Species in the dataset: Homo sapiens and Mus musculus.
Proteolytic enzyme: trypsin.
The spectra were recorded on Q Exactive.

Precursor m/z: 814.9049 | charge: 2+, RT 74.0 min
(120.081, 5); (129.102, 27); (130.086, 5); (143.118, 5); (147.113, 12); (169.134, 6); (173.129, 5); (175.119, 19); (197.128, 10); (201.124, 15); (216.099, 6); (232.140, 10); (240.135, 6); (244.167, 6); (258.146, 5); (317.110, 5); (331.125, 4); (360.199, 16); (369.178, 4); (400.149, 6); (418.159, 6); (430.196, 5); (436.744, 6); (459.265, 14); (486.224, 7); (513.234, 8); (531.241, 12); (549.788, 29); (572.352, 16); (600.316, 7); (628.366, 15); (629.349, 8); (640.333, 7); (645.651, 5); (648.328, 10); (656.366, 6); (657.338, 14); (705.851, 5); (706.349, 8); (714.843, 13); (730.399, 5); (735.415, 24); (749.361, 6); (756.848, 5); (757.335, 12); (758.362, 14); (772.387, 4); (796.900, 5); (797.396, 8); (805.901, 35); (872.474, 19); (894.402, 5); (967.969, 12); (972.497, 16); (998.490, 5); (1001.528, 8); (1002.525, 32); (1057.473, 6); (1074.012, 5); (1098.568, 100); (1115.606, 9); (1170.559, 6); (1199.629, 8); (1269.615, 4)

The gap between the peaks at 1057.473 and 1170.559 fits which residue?
A residue mass of 113.084, that of leucine or isoleucine (L/I), matches the observed gap of 113.086.

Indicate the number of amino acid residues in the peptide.
A total of 14 residues.

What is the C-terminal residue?
R = arginine.

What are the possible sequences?
* LSDNTPEHYLVQGR - 99%

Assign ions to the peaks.
173.13 -> a2, 175.12 -> y1, 201.12 -> b2, 216.10 -> internal NT, 232.14 -> y2, 317.11 -> internal SDN, 331.13 -> internal DNT, 360.20 -> y3, 418.16 -> internal SDNT, 430.20 -> b4, 436.74 -> y7²⁺, 459.27 -> y4, 513.23 -> b5-H2O, 531.24 -> b5, 549.79 -> y9²⁺, 572.35 -> y5, 600.32 -> y10²⁺, 648.33 -> y11-H2O²⁺, 657.34 -> y11²⁺, 705.85 -> y12-H2O²⁺, 706.35 -> y12-H2O²⁺+i, 714.84 -> y12²⁺, 735.42 -> y6, 749.36 -> y13-H2O²⁺, 757.34 -> b7, 758.36 -> y13²⁺, 805.90 -> p-H2O²⁺, 872.47 -> y7, 894.40 -> b8, 1001.53 -> y8, 1057.47 -> b9, 1098.57 -> y9, 1170.56 -> b10, 1199.63 -> y10, 1269.62 -> b11
Apparently also in the isolation window: GLSEKLPEKWESVK, charge 2, m/z 815.45; its peaks: 147.11 -> y1, 258.15 -> b3, 628.37 -> b6, 1002.53 -> y8, 1115.61 -> y9